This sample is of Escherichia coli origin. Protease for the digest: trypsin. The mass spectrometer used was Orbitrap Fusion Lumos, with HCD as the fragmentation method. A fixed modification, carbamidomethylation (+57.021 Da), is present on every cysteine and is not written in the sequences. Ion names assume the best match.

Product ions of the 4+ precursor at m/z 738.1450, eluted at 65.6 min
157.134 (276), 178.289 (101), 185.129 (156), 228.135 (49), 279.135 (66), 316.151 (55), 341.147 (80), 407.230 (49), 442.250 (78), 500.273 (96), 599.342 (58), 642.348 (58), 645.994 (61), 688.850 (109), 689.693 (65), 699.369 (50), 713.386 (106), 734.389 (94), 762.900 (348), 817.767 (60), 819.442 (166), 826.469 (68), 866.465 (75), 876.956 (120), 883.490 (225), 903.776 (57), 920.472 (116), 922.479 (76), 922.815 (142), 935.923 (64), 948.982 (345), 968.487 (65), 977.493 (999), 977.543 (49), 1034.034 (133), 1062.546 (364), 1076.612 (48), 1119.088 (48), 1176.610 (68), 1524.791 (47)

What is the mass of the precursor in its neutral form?
2948.551 Da; that is (m/z − 1.00728) times 4.

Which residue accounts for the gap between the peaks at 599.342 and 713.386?
Gap 114.044: asparagine (N), residue mass 114.043.

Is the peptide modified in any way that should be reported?
None to report.

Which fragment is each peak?
- y3 +PYK, 407.230
- y8, 977.543
- y9 +V, 1076.612
- y12^2 +PYM, 734.389
- y13 +G, 1524.791
- y13^2, 762.900
- y14^2 +L, 819.442
- y15^2 +D, 876.956
- y16^2 +S, 920.472
- y17^2 +G, 948.982
- y18^2 +G, 977.493
- y19^2 +I, 1034.034
- y19^3, 689.693
- y20^2 +G, 1062.546
- y21^2 +I, 1119.088
- y26^3, 922.479
- b2 +AI, 185.129
- b5 +TDV, 500.273
- b6 +V, 599.342
- b7 +N, 713.386
- b8 +I, 826.469
- b9 +G, 883.490
- y18-H2O^2, 968.487
- b9-NH3, 866.465
- a2, 157.134
- internal NI, 228.135
- internal TDV, 316.151
- y26^3 isotope, 922.815

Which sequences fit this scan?
AITDVVNIGIGGSDLGPYMVTEALRPYK
Estimated confidence: near certain